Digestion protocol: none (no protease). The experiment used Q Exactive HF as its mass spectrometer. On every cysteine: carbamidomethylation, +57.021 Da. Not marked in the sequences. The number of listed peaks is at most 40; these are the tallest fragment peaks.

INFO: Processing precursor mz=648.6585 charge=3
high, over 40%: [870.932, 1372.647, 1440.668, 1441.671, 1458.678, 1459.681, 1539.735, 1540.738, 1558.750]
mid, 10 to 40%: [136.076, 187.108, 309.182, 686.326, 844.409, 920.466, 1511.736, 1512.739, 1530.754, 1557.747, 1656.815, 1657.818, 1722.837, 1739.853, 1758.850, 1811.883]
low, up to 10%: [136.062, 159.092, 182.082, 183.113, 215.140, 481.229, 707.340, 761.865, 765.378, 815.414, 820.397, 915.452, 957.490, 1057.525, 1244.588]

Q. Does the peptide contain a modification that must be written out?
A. None.

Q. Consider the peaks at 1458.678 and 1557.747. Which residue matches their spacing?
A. The gap is 99.069, which matches valine (V), residue mass 99.068.

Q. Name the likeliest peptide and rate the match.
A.
1. YRLWSVDHGEQSVVTAP (confidence 0.99)

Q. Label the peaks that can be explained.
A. 136.076 (imm Y) | 159.092 (imm W) | 187.108 (y2) | 686.326 (b11²⁺) | 820.397 (b14-NH3²⁺) | 920.466 (b7) | 1057.525 (b8) | 1440.668 (b12-H2O) | 1441.671 (b12-H2O M+1) | 1458.678 (b12) | 1459.681 (b12 M+1) | 1539.735 (b13-H2O) | 1540.738 (b13-H2O M+1) | 1557.747 (b13) | 1558.750 (b13 M+1) | 1656.815 (b14) | 1657.818 (b14 M+1) | 1739.853 (b15-H2O) | 1811.883 (b16-NH3)

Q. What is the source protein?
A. TGF-beta-activated kinase 1 and MAP3K7-binding protein 1 (TAB1, Q15750), residues 488 to 504.

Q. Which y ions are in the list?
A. y2.

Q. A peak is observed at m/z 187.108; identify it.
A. The annotation at m/z 187.108 is y2, which stands for the last 2 residues (AP), charge 1+.